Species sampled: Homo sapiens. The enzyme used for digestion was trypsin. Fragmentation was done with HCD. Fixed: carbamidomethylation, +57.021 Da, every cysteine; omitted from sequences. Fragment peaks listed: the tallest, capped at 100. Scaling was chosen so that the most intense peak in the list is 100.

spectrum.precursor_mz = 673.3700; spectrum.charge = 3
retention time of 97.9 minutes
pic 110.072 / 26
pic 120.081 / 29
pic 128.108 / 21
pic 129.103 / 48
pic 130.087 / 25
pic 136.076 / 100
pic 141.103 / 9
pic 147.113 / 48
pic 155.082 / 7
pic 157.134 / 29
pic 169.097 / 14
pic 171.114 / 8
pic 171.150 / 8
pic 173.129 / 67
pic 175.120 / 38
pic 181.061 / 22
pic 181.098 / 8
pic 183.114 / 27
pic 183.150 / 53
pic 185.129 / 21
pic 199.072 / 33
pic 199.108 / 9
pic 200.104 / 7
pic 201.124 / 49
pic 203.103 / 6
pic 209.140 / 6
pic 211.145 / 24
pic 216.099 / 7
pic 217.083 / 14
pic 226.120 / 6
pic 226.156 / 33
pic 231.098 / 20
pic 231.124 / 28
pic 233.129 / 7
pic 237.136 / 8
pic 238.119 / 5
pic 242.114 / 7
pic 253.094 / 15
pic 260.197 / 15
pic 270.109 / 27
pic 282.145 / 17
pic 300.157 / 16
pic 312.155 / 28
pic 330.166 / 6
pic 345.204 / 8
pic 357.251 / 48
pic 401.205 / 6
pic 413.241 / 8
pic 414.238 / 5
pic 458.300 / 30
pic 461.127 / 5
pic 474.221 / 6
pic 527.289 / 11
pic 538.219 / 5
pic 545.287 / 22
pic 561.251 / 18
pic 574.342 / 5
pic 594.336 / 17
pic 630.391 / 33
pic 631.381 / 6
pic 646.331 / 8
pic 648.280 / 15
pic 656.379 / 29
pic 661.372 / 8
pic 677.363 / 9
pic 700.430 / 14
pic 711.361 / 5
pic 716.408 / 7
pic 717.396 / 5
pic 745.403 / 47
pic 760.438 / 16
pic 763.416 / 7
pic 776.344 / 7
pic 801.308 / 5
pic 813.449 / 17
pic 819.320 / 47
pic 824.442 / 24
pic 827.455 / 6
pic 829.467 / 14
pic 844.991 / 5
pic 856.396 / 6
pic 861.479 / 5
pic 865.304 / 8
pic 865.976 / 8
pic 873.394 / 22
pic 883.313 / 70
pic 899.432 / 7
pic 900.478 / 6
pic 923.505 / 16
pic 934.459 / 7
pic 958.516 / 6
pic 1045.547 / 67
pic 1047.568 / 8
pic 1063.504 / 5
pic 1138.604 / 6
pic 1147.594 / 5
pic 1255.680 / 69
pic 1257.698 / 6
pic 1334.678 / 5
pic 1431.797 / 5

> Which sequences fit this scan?
VTEAPKHPISEELETPIK
P(correct): 99%

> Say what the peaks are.
y11 = 1255.680; a2 = 173.129; y9 = 1045.547; b2 = 201.124; y3 = 357.251; y1 = 147.113; y1-H2O = 129.103; b7-H2O = 745.403; y4 = 458.300; b3-H2O = 312.155; b2-H2O = 183.114; immonium H = 110.072; y1-NH3 = 130.087; y2 = 260.197; y7 = 829.467; y6 = 700.430; b7 = 763.416; b3 = 330.166; b4 = 401.205; y16-H2O(2+) = 900.478; y8 = 958.516